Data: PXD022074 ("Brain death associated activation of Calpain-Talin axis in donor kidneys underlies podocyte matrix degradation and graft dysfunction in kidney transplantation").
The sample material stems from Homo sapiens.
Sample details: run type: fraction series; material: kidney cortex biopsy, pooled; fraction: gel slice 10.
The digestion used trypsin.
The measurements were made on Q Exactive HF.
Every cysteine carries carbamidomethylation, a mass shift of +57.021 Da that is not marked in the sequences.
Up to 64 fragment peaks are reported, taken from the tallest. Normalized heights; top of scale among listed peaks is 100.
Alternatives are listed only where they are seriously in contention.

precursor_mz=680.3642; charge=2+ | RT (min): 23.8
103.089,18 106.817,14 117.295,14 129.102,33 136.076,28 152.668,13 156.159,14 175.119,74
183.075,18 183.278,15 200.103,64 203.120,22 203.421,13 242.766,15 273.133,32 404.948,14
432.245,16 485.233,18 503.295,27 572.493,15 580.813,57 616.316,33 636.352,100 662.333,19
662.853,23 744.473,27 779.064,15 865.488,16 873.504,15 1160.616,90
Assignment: AQSEAEKLAKER
Match confidence: probable, 90%
Calculated monoisotopic mass: 1358.7154 Da
Precursor error: -1.1 ppm
Explained intensity: 43%
Cleavages seen: 5 of 11
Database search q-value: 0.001
Protein: Moesin (MSN, P26038)
Peak assignments: {"175.119": "y1", "183.075": "b2-17", "200.103": "b2", "503.295": "y4", "580.813": "y10^2+", "744.473": "y6", "873.504": "y7", "1160.616": "y10"}